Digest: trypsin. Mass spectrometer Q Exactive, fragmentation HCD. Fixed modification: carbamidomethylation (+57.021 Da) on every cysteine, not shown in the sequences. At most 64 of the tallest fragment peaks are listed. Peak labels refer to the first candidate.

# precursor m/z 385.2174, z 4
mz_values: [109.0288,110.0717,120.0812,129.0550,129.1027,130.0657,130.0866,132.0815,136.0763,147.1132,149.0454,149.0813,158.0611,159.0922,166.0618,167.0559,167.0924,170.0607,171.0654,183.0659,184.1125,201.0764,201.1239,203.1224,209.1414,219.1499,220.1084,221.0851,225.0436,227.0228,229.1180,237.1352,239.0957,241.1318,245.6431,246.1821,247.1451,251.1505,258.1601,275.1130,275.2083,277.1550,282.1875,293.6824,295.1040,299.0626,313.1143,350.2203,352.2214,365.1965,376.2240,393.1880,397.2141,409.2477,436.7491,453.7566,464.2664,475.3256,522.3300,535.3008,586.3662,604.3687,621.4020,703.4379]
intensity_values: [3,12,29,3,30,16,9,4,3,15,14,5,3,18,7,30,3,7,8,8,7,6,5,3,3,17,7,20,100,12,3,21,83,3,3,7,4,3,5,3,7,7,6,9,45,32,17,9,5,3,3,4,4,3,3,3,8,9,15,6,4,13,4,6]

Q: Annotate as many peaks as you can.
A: [(147.11, "y(1)"), (275.21, "y(2)"), (475.33, "y(4)"), (604.37, "y(5)"), (703.44, "y(6)"), (352.22, "y(6)²⁺"), (237.14, "b(2)"), (350.22, "b(3)"), (464.27, "b(4)"), (535.30, "b(5)"), (129.10, "y(1)-H2O"), (130.09, "y(1)-NH3"), (293.68, "y(5)-H2O²⁺"), (436.75, "y(7)-NH3²⁺"), (209.14, "a(2)"), (365.20, "internal HIN"), (110.07, "imm(H)"), (159.09, "imm(W)")]

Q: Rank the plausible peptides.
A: VHINANWVESIKK (confidence 99%)

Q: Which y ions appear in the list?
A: y1, y2, y4, y5 and y6.

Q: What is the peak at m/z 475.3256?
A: m/z 475.3256 is assigned as y(4), that is, the last 4 residues (SIKK), charge 1+.

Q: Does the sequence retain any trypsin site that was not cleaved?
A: It contains 1, located after K12.